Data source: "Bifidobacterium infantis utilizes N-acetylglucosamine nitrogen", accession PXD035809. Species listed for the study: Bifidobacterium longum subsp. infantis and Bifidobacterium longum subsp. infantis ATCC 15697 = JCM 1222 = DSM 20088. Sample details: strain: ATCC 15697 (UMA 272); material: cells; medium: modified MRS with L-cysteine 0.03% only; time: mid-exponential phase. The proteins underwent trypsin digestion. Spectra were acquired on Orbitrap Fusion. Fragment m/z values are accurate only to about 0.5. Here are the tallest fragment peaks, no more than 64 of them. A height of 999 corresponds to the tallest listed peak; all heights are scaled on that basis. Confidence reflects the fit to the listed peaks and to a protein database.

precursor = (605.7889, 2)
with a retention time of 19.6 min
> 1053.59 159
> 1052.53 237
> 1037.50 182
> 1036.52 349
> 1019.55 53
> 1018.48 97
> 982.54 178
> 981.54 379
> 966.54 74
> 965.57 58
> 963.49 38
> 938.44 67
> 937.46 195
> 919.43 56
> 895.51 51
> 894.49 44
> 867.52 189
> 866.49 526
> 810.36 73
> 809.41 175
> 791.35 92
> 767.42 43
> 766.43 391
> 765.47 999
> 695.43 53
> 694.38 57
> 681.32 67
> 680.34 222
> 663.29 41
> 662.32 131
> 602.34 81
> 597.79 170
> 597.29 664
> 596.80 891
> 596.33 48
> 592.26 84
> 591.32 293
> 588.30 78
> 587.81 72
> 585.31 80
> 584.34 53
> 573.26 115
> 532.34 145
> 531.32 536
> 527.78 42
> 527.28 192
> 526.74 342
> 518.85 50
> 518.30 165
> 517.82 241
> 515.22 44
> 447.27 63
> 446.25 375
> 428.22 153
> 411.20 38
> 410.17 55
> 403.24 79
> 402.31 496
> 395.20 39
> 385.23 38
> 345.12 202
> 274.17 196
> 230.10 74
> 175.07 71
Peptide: SAADTYAEQVR
P(correct): 0.99
Modified residues: none
Formula: C50H79N15O20
Monoisotopic mass: 1209.5626 Da
Bond coverage: 9 of 10
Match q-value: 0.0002
Measured neutral mass: 1209.563 Da
Ions assigned:
  175.07 y1
  274.17 y2
  402.31 y3
  531.32 y4
  602.34 y5
  765.47 y6
  866.49 y7
  981.54 y8
  1052.53 y9
  526.74 y9^2+
  230.10 b3
  345.12 b4
  446.25 b5
  680.34 b7
  809.41 b8
  937.46 b9
  1036.52 b10
  385.23 y3-NH3
  584.34 y5-H2O
  585.31 y5-NH3
  963.49 y8-H2O
  517.82 y9-H2O^2+
  428.22 b5-H2O
  591.32 b6-H2O
  662.32 b7-H2O
  791.35 b8-H2O
  919.43 b9-H2O
  1018.48 b10-H2O
  596.80 parent-H2O^2+
  403.24 y3 13C
  447.27 b5 13C
  532.34 y4 13C
  592.26 b6-H2O 13C
  663.29 b7-H2O 13C
  681.32 b7 13C
  766.43 y6 13C
  810.36 b8 13C
  867.52 y7 13C
  938.44 b9 13C
  982.54 y8 13C
  1037.50 b10 13C
  1053.59 y9 13C